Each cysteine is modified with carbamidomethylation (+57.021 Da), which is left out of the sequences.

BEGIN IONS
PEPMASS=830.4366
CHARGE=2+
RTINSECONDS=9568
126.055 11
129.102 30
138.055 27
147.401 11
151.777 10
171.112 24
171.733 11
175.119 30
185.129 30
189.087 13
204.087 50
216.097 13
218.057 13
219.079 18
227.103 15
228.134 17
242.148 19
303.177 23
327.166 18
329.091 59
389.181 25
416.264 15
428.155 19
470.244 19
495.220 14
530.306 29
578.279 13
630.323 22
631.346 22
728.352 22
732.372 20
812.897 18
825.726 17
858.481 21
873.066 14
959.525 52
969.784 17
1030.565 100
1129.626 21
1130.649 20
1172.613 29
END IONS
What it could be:
- LGSSGEVATNLTNLQR - 99%
Theoretical neutral mass: 1658.8588 Da
Share of listed intensity explained: 36%
Backbone bonds with an ion: 10 of 15
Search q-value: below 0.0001
Precursor neutral mass: 1658.859 Da
Order taken from the database: L1-G2, S3-E6, N10-L11
Peak identities:
171.112 → b2
175.119 → y1
303.177 → y2
327.166 → b4-H2O
416.264 → y3
530.306 → y4
631.346 → y5
858.481 → y7
959.525 → y8
1030.565 → y9
1129.626 → y10

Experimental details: Organism(s): Trichoplax sp. H2. FASP digestion of pooled Trichoplax (10 or 30 animals), 0.8-3 ug peptide, nanoLC 75 cm C18 column with 460 min gradient, Q Exactive Plus. Experimental condition: material: whole animals. Digested with trypsin. Fragmentation method: HCD.